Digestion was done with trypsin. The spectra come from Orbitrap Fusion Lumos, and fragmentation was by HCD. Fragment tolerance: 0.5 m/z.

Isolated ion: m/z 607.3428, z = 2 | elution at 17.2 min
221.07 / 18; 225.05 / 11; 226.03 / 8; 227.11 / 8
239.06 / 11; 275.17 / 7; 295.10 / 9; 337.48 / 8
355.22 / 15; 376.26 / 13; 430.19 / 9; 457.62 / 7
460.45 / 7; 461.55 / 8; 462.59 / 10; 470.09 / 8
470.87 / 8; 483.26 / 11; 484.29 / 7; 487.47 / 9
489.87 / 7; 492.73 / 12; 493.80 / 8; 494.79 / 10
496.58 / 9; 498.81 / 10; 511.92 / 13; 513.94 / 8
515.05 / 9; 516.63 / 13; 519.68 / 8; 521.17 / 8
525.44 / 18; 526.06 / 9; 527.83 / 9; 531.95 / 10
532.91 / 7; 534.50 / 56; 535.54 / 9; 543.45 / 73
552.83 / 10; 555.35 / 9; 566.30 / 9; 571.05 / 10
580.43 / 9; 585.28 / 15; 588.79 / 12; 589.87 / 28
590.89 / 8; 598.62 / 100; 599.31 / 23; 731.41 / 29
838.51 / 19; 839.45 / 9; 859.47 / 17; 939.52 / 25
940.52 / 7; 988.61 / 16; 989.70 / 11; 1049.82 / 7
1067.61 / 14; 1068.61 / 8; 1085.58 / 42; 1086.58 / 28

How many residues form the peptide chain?
10 residues long.

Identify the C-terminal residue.
That is lysine (K).

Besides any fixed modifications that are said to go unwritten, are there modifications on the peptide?
No reportable modification.

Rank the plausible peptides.
KPEKPEETKK
Confidence: high

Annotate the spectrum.
275.17	y2
355.22	b3
376.26	y3
483.26	b4
494.79	y8^2
534.50	b9^2 or y9-H2O^2
543.45	y9^2
580.43	b5
598.62	precursor-H2O^2
731.41	y6
838.51	b7
839.45	b7 isotope
859.47	y7
939.52	b8
940.52	b8 isotope
988.61	y8
989.70	y8 isotope
1067.61	b9
1085.58	y9
1086.58	y9 isotope

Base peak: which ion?
At m/z 598.62: precursor-H2O^2, corresponding to the whole peptide after loss of water.

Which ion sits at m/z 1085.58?
The identity of the m/z 1085.58 peak is y9: the last 9 residues (PEKPEETKK), charge 1+.